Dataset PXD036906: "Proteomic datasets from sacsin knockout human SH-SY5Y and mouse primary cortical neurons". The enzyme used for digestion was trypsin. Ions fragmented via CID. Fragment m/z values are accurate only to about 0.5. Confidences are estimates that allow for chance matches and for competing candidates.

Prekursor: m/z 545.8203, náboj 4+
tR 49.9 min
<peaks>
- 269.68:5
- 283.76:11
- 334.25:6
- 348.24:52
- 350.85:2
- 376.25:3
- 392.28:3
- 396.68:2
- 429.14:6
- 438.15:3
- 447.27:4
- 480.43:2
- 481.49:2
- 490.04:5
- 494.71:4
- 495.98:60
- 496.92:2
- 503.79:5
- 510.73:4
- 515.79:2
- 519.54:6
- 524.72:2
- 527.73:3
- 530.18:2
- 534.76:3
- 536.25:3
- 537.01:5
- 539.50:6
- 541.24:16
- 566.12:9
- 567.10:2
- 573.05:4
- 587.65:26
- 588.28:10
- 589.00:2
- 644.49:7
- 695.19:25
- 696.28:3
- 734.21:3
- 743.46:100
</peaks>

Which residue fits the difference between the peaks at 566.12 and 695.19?
The spacing of 129.07 matches glutamate (E), whose residue mass is 129.04.

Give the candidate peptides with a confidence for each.
(+229.16)-AQHEPTLPTLSFRPK(+229.16), confident, 99%

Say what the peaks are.
y11++ = 743.46, y11+++ = 495.98, b4++ = 348.24, y8++ = 587.65, b4+ = 695.19, precursor-H2O++++ = 541.24, b3++ = 283.76, b3+ = 566.12, y9++ = 644.49, b2+ = 429.14, b7++ = 503.79, b4+ iso1 = 696.28, y1+ = 376.25, b3+ iso1 = 567.10

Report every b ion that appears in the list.
b2, b3, b4 and b7.

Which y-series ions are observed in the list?
y1, y8, y9 and y11.

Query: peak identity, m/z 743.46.
Peak m/z 743.46 -> y11++: the last 11 residues (PTLPTLSFRPK), charge 2+.

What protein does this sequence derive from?
Tripartite motif-containing protein 46 (Trim46, Q7TNM2), residues 209 to 223.